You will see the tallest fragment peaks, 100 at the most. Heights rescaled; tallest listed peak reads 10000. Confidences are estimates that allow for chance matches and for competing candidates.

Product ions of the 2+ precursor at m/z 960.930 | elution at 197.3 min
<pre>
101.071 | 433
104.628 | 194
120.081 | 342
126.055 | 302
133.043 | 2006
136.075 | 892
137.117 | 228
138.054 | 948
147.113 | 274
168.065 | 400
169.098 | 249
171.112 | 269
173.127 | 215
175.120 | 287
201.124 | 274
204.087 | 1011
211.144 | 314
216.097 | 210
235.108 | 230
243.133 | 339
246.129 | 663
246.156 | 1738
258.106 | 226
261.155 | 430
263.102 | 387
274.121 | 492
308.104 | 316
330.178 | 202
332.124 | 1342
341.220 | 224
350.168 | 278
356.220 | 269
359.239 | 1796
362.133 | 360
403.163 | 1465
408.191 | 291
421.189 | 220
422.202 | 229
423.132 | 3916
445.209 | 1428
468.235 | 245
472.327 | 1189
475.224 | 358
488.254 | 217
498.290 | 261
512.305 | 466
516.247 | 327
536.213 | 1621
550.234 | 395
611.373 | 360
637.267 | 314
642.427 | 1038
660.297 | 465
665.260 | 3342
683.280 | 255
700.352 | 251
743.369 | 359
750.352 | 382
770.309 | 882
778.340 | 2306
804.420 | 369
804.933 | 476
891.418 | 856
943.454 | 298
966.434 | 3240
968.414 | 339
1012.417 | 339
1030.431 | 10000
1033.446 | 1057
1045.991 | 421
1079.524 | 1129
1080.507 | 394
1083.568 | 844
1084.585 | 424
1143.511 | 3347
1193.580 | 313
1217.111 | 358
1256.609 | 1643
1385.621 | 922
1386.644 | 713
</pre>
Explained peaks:
- 120.08: Imm-F
- 133.04: Imm-C(cam)
- 136.08: Imm-Y
- 147.11: y1
- 211.14: internal LP
- 235.11: a2
- 243.13: internal LE
- 261.16: y3
- 263.10: b2
- 274.12: internal C[+57.0215]L
- 308.10: internal FC[+57.0215]
- 356.22: internal LEI
- 403.16: internal C[+57.0215]LE
- 408.19: y4
- 421.19: internal FC[+57.0215]L
- 423.13: b3
- 516.25: internal C[+57.0215]LEI
- 536.21: b4
- 550.23: internal FC[+57.0215]LE
- 665.26: b5
- 683.28: y7
- 770.31: y8
- 778.34: b6
- 891.42: b7
- 966.43: y10-CH4SO
- 1012.42: y10-H2O
- 1030.43: y10
- 1143.51: y11
- 1256.61: y12
- 1385.62: y13
ID: DFC[+57.0215]LEILPYSGSMM[+15.9949]GGK
Estimated confidence: 90%
Other contenders: DFC[+57.0215]LEILPYSGSM[+15.9949]MGGK - 5%
Modifications: carbamidomethylation on C3 and oxidation on M14; Chemical formula: C83H129N19O27S3; Monoisotopic mass: 1919.8467 Da; Bonds covered: 11 of 16; Protein's organism: Homo sapiens

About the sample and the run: Source species: Homo sapiens. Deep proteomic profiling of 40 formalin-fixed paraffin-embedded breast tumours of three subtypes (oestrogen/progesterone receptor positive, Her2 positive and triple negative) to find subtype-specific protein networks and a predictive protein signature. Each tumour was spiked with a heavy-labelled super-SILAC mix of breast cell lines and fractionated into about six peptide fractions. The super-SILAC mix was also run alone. Conditions of this sample: material: breast tumour tissue (FFPE) spiked with super-SILAC mix. For digestion, trypsin was used. The method of fragmentation was HCD.